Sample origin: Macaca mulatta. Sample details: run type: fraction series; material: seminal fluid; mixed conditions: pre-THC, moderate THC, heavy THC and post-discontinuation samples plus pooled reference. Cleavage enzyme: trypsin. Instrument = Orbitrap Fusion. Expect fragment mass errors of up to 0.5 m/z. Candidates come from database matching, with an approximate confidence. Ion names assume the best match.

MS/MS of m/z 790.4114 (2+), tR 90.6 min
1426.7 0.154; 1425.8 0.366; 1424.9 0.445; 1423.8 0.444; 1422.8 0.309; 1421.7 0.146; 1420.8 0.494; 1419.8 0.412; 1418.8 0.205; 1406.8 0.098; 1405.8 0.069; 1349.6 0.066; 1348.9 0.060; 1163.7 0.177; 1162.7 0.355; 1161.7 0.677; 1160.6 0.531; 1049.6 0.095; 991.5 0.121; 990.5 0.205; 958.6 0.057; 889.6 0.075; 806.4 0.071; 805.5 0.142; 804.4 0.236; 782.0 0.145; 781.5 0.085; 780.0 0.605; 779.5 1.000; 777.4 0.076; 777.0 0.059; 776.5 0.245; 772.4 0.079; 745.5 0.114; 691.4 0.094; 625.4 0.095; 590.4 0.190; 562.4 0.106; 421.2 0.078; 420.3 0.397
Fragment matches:
mz,ion
1160.6,y(10)+
420.3,b(1)+
776.5,b(5)+
804.4,y(6)+
990.5,y(8)+
590.4,b(3)+
805.5,y(6)+ isotope
991.5,y(8)+ isotope
562.4,a(3)+
1049.6,b(7)+
691.4,y(5)+
781.5,precursor-H2O++
421.2,b(1)+ isotope
889.6,b(6)+
1405.8,b(10)+
1348.9,b(9)+
Peptide call: (+304.21)-DGIGEIC(+57.02)LWGR
Chance of being right: 99%
PTMs: a TMTpro tag on the N-terminus and carbamidomethylation on C7
Calculated monoisotopic mass: 1578.8149 Da
Matched intensity: 29%
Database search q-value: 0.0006